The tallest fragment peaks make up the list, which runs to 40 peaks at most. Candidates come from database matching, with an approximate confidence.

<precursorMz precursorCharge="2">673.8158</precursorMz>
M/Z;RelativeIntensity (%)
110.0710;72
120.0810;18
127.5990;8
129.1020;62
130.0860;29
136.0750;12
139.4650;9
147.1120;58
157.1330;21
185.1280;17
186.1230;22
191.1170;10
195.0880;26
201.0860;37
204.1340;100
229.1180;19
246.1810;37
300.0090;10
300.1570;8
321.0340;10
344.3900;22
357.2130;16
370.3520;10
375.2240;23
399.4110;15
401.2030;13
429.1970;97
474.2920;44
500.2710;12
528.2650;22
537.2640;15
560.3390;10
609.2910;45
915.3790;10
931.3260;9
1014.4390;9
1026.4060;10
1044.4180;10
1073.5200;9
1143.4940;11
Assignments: {"147.11": "y1+", "204.13": "y2+", "560.34": "y6+", "195.09": "b2+", "931.33": "b7+", "1044.42": "b8+", "1143.49": "b9+", "129.10": "y1-H2O+", "130.09": "y1-NH3+", "186.12": "y2-H2O+", "1026.41": "b8-H2O+", "357.21": "internal-GSIV", "110.07": "immonium H"}
Suggested sequence: HGC[+305.0682]ALGSIVGK - highly likely
Mods: glutathionylation on C3
Formula: C54H91N17O19S2
Theoretical neutral mass: 1345.6119 Da
Precursor error: +3.9 ppm
Cleavages seen: 6 of 10
Source protein: Cell division protein FtsA (ftsA, P0ABH2)
Location: 261-271
Neutral mass: 1345.617 Da
Order not fixed by the main ion series: H1-G2, C3-L5, G6-S7

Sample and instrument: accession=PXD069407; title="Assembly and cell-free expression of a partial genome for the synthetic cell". Experimental condition: material: cell-free expression reaction (PURE system); time: 16 h at 37 °C; extract: tryptic digest. Digestion protease: trypsin. MS/MS acquired on Q Exactive.